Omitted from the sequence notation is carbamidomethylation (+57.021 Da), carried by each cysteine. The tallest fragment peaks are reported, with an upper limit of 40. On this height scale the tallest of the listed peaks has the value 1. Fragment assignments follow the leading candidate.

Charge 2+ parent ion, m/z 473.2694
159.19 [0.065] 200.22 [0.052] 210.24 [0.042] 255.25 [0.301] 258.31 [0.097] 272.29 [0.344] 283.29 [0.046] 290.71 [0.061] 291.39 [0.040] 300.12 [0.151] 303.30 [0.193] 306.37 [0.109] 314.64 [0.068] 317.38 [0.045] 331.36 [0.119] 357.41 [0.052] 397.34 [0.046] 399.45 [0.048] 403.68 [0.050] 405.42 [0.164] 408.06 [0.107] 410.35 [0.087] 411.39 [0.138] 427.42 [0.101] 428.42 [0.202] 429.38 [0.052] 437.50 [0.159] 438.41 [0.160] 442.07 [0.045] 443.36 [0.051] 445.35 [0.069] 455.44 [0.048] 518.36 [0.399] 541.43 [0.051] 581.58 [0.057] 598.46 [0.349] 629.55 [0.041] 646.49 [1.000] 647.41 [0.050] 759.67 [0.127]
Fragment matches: a2 at 272.29, b2-NH3 at 283.29, y2 at 306.37, y3 at 405.42, b3-H2O at 410.35, b3-NH3 at 411.39, b3 at 428.42, b3 isotope at 429.38, y4 at 518.36, b4 at 541.43, y5-NH3 at 629.55, y5 at 646.49, y5 isotope at 647.41, y6 at 759.67
Rank 1: WLQLVMR
Confidence: 0.99
Modified residues: none
Chemical formula: C44H72N12O9S
Mass error: -2.5 ppm
Intensity explained: 52%
Backbone bonds with an ion: 5 of 6
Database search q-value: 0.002
Protein: Protein timeless (tim, P49021)
Residues: 1210-1216
Observed mass: 944.524 Da

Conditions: The sample originates from Drosophila melanogaster. The sample: strain: S2; material: cells, immunoprecipitated gel band. Digest: trypsin. Acquisition: CID on LTQ Orbitrap Elite. MS2 resolution: low (0.5 m/z tolerance).